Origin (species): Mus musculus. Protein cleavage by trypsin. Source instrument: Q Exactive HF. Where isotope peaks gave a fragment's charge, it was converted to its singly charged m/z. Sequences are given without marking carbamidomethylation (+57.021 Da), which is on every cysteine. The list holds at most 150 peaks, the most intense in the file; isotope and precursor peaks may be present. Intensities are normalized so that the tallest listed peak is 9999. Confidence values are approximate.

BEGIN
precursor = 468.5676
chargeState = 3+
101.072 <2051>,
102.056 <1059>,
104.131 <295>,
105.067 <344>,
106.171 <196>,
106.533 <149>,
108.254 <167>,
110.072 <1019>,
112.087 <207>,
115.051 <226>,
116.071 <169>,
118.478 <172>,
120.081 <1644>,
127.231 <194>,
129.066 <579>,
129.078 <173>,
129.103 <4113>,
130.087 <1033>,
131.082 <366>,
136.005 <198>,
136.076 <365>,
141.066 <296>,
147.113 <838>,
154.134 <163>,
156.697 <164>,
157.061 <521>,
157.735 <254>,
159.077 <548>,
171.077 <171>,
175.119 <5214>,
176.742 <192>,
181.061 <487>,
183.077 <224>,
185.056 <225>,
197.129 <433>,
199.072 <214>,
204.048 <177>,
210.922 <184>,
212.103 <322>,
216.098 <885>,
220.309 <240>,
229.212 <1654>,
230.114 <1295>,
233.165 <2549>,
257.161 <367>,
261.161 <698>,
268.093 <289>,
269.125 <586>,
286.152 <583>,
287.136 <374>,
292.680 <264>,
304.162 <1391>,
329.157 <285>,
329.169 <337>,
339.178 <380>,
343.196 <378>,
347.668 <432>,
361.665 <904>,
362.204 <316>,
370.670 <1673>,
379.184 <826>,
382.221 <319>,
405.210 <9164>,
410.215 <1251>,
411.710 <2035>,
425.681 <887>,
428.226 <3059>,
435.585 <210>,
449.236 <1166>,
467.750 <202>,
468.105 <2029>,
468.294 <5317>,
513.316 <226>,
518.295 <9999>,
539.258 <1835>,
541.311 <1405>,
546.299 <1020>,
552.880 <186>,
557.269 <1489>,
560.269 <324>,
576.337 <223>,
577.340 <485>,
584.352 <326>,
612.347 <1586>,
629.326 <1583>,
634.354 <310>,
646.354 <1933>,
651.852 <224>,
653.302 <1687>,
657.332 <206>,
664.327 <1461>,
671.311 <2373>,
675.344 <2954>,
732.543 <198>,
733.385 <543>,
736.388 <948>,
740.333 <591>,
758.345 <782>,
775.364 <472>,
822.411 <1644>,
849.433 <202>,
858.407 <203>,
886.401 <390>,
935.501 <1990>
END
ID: EARAENSQLTER (confidence 0.99)
Modifications: none
Monoisotopic mass: 1402.6801 Da
Mass error: +0.6 ppm
Cleavages seen: 8 of 11
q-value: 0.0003
Precursor neutral mass: 1402.681 Da
Residues the ladder does not order: E1-A4
Marked peaks: [(101.072, "Imm-Q"), (102.056, "a1"), (112.087, "Imm-R-NH3"), (175.119, "y1"), (183.077, "b2-H2O"), (216.098, "internal-SQ"), (286.152, "y2-H2O"), (287.136, "y2-NH3"), (304.162, "y2"), (339.178, "b3-H2O"), (343.196, "internal-QLT"), (370.670, "b7-H2O++"), (405.210, "y3"), (410.215, "b4-H2O"), (428.226, "b4"), (518.295, "y4"), (539.258, "b5-H2O"), (557.269, "b5"), (629.326, "y5-NH3"), (646.354, "y5"), (653.302, "b6-H2O"), (671.311, "b6"), (733.385, "y6"), (740.333, "b7-H2O"), (758.345, "b7"), (858.407, "a8"), (886.401, "b8")]